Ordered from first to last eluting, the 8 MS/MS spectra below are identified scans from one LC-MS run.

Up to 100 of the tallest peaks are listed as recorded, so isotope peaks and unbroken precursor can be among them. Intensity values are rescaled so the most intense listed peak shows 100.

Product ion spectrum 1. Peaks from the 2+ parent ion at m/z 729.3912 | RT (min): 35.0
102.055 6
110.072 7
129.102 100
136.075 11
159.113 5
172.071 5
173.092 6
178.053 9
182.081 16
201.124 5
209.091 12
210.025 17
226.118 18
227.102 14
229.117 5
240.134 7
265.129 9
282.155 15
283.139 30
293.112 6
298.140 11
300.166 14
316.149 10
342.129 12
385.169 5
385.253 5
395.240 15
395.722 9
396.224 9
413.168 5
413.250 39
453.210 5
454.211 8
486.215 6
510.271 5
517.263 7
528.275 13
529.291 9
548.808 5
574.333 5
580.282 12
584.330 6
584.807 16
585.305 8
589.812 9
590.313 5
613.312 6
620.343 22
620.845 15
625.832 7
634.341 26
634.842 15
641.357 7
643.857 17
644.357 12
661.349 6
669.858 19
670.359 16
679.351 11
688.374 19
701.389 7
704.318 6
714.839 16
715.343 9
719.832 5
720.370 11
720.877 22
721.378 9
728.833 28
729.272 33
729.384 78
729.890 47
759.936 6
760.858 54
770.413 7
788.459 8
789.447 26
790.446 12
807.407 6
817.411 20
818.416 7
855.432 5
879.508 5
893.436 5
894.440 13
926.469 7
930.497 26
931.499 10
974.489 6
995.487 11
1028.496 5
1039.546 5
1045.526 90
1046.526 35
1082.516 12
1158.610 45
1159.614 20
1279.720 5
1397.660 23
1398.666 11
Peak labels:
ion	m/z
y5	574.33
y6	688.37
y7	817.41
y8	930.50
y9	1045.53
y10	1158.61
y11++	643.86
b2	172.07
b3	300.17
b4	413.25
b5	528.28
b6	641.36
b7	770.41
b10++	584.81
b11++	634.34
b12++	669.86
y1-H2O	102.06
y2-H2O	173.09
y9-NH3	1028.50
b3-H2O	282.16
b3-NH3	283.14
b4-H2O	395.24
b4-NH3	396.22
b5-H2O	510.27
b11-NH3++	625.83
b12-NH3++	661.35
a4	385.25
parent-NH3++	720.88
parent++	729.38
internal ID-CO	201.12
internal ID	229.12
b10++ iso1	585.31
b11++ iso1	634.84
y11++ iso1	644.36
b12++ iso1	670.36
parent-NH3++ iso1	721.38
parent++ iso1	729.89
y7 iso1	818.42
y8 iso1	931.50
y9 iso1	1046.53
y10 iso1	1159.61
Best candidate: GNKIDLENRQVAT
Confidence: 0.99
Calculated mass: 1456.7634 Da

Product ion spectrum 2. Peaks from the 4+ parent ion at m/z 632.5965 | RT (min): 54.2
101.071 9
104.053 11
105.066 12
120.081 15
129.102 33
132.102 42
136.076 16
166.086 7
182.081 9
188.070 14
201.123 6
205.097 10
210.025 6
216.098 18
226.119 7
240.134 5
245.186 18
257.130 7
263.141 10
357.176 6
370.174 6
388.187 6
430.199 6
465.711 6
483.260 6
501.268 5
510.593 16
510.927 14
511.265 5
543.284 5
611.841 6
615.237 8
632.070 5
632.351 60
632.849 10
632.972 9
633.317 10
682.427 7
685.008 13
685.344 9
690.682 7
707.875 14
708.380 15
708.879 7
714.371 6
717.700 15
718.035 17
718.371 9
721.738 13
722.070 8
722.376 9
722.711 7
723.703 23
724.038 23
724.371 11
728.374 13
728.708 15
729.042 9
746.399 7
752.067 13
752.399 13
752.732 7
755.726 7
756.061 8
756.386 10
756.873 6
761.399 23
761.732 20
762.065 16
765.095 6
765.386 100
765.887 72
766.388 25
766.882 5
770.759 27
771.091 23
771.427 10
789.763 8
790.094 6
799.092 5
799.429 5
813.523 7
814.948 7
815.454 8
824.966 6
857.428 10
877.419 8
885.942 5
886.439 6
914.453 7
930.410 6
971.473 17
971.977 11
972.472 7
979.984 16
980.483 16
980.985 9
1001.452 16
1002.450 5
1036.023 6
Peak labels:
ion	m/z
y1	132.10
y2	245.19
y8	813.52
y20+++	708.38
b13++	707.88
b14++	765.39
b14+++	510.59
b16++	857.43
b17++	885.94
b18++	914.45
b19++	971.47
b20+++	690.68
b21+++	723.70
b22+++	761.40
b23+++	799.09
b5-NH3	543.28
b14-NH3++	756.87
b17-NH3++	877.42
internal PGNT	370.17
b14+++ iso1	510.93
b14+++ iso2	511.27
b21+++ iso1	724.04
b21+++ iso2	724.37
b22+++ iso1	761.73
b22+++ iso2	762.07
b14++ iso1	765.89
b14++ iso2	766.39
b23+++ iso1	799.43
b17++ iso1	886.44
b19++ iso1	971.98
b19++ iso2	972.47
Best candidate: STSKRITRPGNTDDPSGGNKVLLL via the M+1 peak
Confidence: 0.99
Calculated mass: 2525.3562 Da

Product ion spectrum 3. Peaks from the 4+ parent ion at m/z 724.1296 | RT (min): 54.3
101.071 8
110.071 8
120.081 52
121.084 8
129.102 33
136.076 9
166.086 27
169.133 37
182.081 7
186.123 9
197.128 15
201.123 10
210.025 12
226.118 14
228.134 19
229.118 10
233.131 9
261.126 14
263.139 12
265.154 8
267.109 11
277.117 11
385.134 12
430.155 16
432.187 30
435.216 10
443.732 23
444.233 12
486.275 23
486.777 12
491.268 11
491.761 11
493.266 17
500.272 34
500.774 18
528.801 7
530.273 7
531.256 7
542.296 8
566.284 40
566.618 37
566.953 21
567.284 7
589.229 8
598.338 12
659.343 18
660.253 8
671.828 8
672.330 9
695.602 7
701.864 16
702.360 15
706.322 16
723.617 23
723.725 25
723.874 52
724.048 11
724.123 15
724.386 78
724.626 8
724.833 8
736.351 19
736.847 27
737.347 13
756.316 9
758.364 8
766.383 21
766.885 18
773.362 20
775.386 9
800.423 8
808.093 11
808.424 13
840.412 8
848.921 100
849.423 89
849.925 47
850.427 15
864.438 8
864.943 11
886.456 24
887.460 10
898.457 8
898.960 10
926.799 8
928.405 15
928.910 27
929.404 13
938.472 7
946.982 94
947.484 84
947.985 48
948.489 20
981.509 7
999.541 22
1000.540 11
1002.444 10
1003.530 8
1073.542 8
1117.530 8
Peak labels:
ion	m/z
y1	166.09
y3	432.19
y4	531.26
y5	659.34
y11++	672.33
y14++	848.92
y14+++	566.28
y15++	898.46
y16++	946.98
y17++	1003.53
y24+++	926.80
b2	228.13
b7	758.36
b8	886.46
b8++	443.73
b9	999.54
b9++	500.27
b11++	598.34
y2-H2O	277.12
y14-NH3++	840.41
y16-NH3++	938.47
b8-NH3++	435.22
b9-H2O++	491.27
b9-NH3++	491.76
internal PV-CO	169.13
internal GK	186.12
internal PV	197.13
internal PQ	226.12
internal HE	267.11
Q immonium	101.07
H immonium	110.07
F immonium	120.08
F immonium iso1	121.08
b8++ iso1	444.23
b9++ iso1	500.77
y14+++ iso1	566.62
y14+++ iso2	566.95
y14+++ iso3	567.28
y14++ iso1	849.42
y14++ iso2	849.93
y14++ iso3	850.43
b8 iso1	887.46
y15++ iso1	898.96
y16++ iso1	947.48
y16++ iso2	947.99
y16++ iso3	948.49
b9 iso1	1000.54
Best candidate: INNKAC(+57.02)GKIPVPQQVARDQDKVHEF via the M+2 peak
Confidence: 0.99
Calculated mass: 2890.4872 Da

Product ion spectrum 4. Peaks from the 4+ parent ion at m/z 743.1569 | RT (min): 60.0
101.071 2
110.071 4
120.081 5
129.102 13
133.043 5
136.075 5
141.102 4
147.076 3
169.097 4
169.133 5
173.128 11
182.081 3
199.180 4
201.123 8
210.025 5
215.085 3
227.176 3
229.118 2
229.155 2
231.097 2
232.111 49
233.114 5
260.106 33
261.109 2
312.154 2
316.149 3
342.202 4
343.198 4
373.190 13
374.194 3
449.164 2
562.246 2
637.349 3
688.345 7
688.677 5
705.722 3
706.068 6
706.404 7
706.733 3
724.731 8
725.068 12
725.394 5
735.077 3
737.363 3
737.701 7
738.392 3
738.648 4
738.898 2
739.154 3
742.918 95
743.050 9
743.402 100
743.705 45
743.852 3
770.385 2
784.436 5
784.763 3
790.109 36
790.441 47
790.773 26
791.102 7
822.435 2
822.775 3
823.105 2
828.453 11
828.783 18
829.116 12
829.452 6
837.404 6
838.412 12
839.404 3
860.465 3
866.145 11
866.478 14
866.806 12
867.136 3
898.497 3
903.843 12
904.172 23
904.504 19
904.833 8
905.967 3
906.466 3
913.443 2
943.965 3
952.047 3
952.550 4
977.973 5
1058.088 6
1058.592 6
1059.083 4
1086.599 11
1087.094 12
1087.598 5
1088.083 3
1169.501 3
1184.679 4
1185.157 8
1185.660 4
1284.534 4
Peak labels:
ion	m/z
y17++	952.05
y19++	1058.09
y19+++	705.72
y20++	1086.60
y20+++	724.73
y22+++	790.11
y23+++	828.45
y24+++	866.15
y25+++	903.84
b2	260.11
b3	373.19
b20++	1088.08
a1	133.04
a2	232.11
parent-H2O++++	738.39
parent-NH3++++	738.65
internal IL-CO	199.18
internal LD-CO	201.12
internal IL	227.18
internal LD	229.12
internal DPV	312.15
internal ILD	342.20
Q immonium	101.07
F immonium	120.08
a2 iso1	233.11
b2 iso1	261.11
b3 iso1	374.19
y20+++ iso1	725.07
parent-NH3++++ iso1	738.90
parent-NH3++++ iso2	739.15
y22+++ iso1	790.44
y22+++ iso2	790.77
y22+++ iso3	791.10
y23+++ iso1	828.78
y23+++ iso2	829.12
y23+++ iso3	829.45
y24+++ iso1	866.48
y24+++ iso2	866.81
y24+++ iso3	867.14
y25+++ iso1	904.17
y25+++ iso2	904.50
y25+++ iso3	904.83
y17++ iso1	952.55
y19++ iso1	1058.59
y20++ iso1	1087.09
y20++ iso2	1087.60
Best candidate: C(+57.02)VILDPVGPDGKNQLGQKRVVKGEKSF via the M+1 peak
Confidence: 0.90
Calculated mass: 2967.5964 Da

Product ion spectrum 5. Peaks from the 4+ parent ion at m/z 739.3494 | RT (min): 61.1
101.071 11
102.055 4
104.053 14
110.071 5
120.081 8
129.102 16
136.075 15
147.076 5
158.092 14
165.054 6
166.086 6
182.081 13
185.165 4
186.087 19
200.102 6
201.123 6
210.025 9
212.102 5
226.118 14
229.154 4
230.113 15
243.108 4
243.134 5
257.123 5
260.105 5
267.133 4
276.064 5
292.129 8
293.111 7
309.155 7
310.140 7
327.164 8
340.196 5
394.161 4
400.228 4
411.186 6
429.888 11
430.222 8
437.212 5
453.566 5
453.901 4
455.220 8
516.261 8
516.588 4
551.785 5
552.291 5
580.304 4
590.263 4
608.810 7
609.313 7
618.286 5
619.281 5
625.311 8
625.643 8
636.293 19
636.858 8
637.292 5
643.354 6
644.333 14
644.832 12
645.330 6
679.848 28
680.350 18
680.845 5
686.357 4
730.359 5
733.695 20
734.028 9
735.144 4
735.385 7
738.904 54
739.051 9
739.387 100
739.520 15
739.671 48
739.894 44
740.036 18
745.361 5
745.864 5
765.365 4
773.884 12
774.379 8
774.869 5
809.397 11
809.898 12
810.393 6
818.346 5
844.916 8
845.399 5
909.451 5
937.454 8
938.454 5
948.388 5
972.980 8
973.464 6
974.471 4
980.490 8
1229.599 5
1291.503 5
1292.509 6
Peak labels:
ion	m/z
y1	182.08
y2	310.14
y3	411.19
y5	636.29
b3	340.20
b10++	551.79
b11++	608.81
b12++	644.33
b12+++	429.89
b13++	679.85
b13+++	453.57
b14++	745.36
b15++	773.88
b15+++	516.26
b16++	809.40
b17++	844.92
b19++	937.45
b19+++	625.31
b20++	972.98
y2-H2O	292.13
y2-NH3	293.11
y3-NH3	394.16
y5-H2O	618.29
y5-NH3	619.28
b2-NH3	226.12
b15-NH3++	765.37
internal GAA	200.10
internal NAA	257.12
internal AMG	260.11
internal PQT-H2O	309.16
internal PQT	327.16
internal QPQT	455.22
Q immonium	101.07
M immonium	104.05
H immonium	110.07
Y immonium	136.08
b12+++ iso1	430.22
b13+++ iso1	453.90
b10++ iso1	552.29
b11++ iso1	609.31
b19+++ iso1	625.64
y5 iso1	637.29
b12++ iso1	644.83
b12++ iso2	645.33
b13++ iso1	680.35
b14++ iso1	745.86
b15++ iso1	774.38
b16++ iso1	809.90
b16++ iso2	810.39
Best candidate: KNPHVQQAAQNAAMGAAQGAMNQPQTQY via the M+1 peak
Confidence: 0.95
Calculated mass: 2952.3719 Da

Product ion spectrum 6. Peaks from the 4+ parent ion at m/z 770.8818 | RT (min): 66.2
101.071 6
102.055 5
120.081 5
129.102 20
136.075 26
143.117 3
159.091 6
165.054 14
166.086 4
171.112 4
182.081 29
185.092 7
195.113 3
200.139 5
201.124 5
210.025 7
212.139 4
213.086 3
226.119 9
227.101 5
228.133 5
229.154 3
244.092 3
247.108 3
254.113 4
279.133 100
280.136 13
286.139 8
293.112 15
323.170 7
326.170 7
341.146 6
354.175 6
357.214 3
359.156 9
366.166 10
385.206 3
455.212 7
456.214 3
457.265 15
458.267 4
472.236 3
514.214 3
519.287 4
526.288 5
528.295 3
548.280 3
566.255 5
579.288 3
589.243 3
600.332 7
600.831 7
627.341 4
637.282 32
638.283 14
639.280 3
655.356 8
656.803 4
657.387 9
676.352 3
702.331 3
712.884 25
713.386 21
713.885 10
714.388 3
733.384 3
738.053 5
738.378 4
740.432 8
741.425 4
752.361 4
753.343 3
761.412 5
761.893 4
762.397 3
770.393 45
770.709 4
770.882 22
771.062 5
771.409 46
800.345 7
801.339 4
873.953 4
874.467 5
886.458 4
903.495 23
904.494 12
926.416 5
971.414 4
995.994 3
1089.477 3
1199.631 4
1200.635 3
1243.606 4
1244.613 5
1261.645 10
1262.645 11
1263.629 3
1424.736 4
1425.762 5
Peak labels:
ion	m/z
y1	182.08
y7	926.42
y8	1089.48
b10	1199.63
b10++	600.33
b13	1424.74
b13++	712.88
b14++	761.41
b16++	873.95
y2-H2O	293.11
y7-NH3++	455.21
internal PGA	226.12
internal PPQ	323.17
internal QQP	354.18
internal PGAPPQ	548.28
internal PPQQD	566.26
internal PQQPGA	579.29
Q immonium	101.07
E immonium	102.06
Y immonium	136.08
W immonium	159.09
b10++ iso1	600.83
b13++ iso1	713.39
b13++ iso2	713.89
b13++ iso3	714.39
b10 iso1	1200.64
Best candidate: YKKIGQQPQQPGAPPQQDYTKAWEEY via the M+2 peak
Confidence: 0.90
Calculated mass: 3077.4883 Da

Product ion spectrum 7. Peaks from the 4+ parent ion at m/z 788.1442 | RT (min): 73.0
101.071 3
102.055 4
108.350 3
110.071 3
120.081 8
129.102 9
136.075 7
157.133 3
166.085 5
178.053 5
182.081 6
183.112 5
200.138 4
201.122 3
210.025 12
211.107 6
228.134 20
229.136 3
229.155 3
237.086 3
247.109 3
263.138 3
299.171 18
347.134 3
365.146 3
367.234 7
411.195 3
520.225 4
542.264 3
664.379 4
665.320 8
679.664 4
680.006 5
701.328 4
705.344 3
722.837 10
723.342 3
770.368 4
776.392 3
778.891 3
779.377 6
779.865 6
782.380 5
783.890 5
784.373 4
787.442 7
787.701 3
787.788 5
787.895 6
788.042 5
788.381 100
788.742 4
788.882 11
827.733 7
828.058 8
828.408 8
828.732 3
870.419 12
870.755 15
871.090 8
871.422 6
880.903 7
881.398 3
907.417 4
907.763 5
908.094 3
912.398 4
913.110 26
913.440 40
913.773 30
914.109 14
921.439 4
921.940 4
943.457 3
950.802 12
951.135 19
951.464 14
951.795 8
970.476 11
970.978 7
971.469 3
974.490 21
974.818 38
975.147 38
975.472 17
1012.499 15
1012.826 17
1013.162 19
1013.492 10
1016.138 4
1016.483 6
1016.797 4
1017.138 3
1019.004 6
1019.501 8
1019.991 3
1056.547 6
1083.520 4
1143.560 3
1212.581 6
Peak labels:
ion	m/z
y1	182.08
y8	912.40
y15++	783.89
y18++	970.48
y19++	1019.00
y19+++	679.66
y22++	1212.58
y23+++	827.73
y24+++	870.42
y25+++	913.11
y26+++	950.80
y27+++	974.49
y28+++	1012.50
b2	228.13
b3	299.17
b2-NH3	211.11
a2	200.14
parent++++	787.90
Q immonium	101.07
E immonium	102.06
Y immonium	136.08
b2 iso1	229.14
y24+++ iso1	870.76
y24+++ iso2	871.09
y24+++ iso3	871.42
y25+++ iso1	913.44
y25+++ iso2	913.77
y25+++ iso3	914.11
y26+++ iso1	951.14
y26+++ iso2	951.46
y26+++ iso3	951.80
y18++ iso1	970.98
y27+++ iso1	974.82
y27+++ iso2	975.15
y28+++ iso1	1012.83
y28+++ iso2	1013.16
y28+++ iso3	1013.49
y19++ iso1	1019.50
Best candidate: LNAIQQGC(+57.02)RAPPYLGRVGVADEGRTDTAY via the M+1 peak
Confidence: 0.95
Calculated mass: 3147.5520 Da

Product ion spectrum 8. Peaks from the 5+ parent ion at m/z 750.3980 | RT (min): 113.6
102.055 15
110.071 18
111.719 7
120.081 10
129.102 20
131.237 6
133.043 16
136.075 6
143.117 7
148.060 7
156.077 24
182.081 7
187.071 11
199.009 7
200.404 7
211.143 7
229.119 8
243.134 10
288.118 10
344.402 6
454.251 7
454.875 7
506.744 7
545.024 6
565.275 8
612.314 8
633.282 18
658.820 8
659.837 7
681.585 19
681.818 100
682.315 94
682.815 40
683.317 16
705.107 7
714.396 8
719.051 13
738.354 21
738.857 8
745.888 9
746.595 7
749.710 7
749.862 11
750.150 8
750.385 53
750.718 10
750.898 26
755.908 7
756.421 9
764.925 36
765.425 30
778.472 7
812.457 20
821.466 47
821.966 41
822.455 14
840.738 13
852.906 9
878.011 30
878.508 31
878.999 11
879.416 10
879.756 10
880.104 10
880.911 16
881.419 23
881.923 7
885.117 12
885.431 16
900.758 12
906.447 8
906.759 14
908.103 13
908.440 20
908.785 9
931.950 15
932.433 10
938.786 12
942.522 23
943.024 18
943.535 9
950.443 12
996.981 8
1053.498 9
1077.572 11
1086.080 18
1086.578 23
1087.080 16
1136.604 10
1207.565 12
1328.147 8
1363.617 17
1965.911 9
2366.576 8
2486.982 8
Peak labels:
ion	m/z
y1	156.08
y5	633.28
y11++	681.82
y11+++	454.88
y12++	738.35
y15++	880.91
b13++	714.40
b14++	764.93
b15++	821.47
b16++	878.01
b17++	942.52
b20++	1086.08
b14-H2O++	755.91
b14-NH3++	756.42
b15-H2O++	812.46
b20-NH3++	1077.57
a2	143.12
internal GE	187.07
internal IP	211.14
internal VE	229.12
internal LE	243.13
internal ETG	288.12
E immonium	102.06
H immonium	110.07
F immonium	120.08
y11++ iso1	682.32
y11++ iso2	682.82
y11++ iso3	683.32
y12++ iso1	738.86
b14++ iso1	765.43
b15++ iso1	821.97
b16++ iso1	878.51
y15++ iso1	881.42
y15++ iso2	881.92
b17++ iso1	943.02
b20++ iso1	1086.58
b20++ iso2	1087.08
Best candidate: GIVEKKSRIFPGDTILETGEVIPPMKEFPDQHH via the M+3 peak
Confidence: 0.90
Calculated mass: 3743.9345 Da

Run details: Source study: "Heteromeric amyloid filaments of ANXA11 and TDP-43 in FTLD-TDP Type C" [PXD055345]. Material from Homo sapiens was analysed. Experimental condition: material: prefrontal cortex, sarkosyl-insoluble filament extract; clinical group: FTLD-TDP type C; extract: sarkosyl-insoluble, chymotrypsin digest; fraction: 1. Protein digestion was performed with chymotrypsin. Fragment spectra were generated by HCD and measured on Q Exactive Plus.